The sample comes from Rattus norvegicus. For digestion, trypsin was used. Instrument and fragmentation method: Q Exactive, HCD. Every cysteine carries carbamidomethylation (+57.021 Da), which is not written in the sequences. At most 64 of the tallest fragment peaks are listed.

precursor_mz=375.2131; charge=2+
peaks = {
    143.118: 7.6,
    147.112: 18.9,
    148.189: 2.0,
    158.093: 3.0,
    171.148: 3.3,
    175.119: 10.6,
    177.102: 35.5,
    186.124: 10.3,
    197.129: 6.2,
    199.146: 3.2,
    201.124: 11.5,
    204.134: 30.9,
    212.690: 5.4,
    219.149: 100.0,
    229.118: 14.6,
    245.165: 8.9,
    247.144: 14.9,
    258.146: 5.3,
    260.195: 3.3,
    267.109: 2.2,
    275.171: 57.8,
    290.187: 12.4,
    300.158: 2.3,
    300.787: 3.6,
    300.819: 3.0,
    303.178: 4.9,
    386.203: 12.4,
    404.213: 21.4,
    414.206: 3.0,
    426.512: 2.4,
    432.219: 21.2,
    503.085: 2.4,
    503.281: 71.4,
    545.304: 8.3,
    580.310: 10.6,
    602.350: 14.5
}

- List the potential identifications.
  FVVEAGK
Estimated probability: 0.99

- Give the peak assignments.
  219.149 a2; 503.281 y5; 275.171 y3; 204.134 y2; 404.213 y4; 147.112 y1; 247.144 b2; 229.118 VE internal; 602.350 y6; 386.203 y4-H2O; 201.124 VE-CO internal; 186.124 y2-H2O; 258.146 y3-NH3; 171.148 VV-CO internal; 199.146 VV internal

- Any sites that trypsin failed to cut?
  No missed sites.